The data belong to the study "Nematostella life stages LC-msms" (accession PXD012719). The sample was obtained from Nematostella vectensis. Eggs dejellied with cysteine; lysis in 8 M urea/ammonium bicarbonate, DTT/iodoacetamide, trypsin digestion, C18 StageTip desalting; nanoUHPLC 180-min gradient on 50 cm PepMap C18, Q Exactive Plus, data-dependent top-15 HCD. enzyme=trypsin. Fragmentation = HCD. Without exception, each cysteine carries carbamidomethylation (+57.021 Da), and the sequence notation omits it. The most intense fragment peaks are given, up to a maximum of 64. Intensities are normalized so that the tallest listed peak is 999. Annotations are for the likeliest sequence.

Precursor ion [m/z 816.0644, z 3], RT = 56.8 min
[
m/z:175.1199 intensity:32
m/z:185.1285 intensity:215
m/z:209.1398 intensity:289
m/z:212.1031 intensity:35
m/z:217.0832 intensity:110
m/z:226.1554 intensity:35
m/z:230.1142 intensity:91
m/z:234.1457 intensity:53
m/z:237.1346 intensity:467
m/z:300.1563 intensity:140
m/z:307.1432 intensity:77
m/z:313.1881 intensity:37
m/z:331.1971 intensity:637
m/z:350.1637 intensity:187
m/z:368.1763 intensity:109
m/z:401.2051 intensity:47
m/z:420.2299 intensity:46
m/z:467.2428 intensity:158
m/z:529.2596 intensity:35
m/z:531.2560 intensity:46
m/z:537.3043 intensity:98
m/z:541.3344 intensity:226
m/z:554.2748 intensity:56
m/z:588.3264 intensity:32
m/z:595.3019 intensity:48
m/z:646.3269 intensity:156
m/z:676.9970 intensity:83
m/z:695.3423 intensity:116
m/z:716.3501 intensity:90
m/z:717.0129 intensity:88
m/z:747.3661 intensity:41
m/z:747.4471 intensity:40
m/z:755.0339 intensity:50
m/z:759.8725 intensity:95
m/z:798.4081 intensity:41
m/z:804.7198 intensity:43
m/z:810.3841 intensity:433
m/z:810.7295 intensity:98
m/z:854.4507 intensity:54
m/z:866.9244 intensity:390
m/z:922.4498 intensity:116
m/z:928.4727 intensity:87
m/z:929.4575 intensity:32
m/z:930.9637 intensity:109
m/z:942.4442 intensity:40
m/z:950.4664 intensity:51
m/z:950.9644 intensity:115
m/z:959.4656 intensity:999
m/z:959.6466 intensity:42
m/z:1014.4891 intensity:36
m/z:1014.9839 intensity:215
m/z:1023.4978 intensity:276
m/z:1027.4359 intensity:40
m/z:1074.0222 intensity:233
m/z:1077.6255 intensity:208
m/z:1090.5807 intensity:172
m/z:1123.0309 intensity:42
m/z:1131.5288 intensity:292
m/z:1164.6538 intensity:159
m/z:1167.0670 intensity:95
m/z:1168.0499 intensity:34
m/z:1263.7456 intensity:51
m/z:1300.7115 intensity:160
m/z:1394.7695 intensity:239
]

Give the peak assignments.
- 175.1199: y1
- 185.1285: b2
- 212.1031: int. TQ-H2O
- 217.0832: int. DT
- 230.1142: int. TQ
- 300.1563: b3
- 401.2051: b4
- 529.2596: b5
- 531.2560: y9++
- 595.3019: y10++
- 695.3423: y12++
- 716.3501: y19+++
- 747.3661: y6
- 759.8725: y13++
- 810.3841: y14++
- 866.9244: y15++
- 922.4498: y16-NH3++
- 928.4727: b9
- 930.9637: y16++
- 950.4664: y17-H2O++
- 950.9644: y17-NH3++
- 959.4656: y17++
- 1014.4891: y18-H2O++
- 1014.9839: y18-NH3++
- 1023.4978: y18++
- 1074.0222: y19++
- 1123.0309: y20-NH3++
- 1131.5288: y20++
- 1167.0670: y21++

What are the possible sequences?
LADTQGQLTEAEKQADESERAR (99%)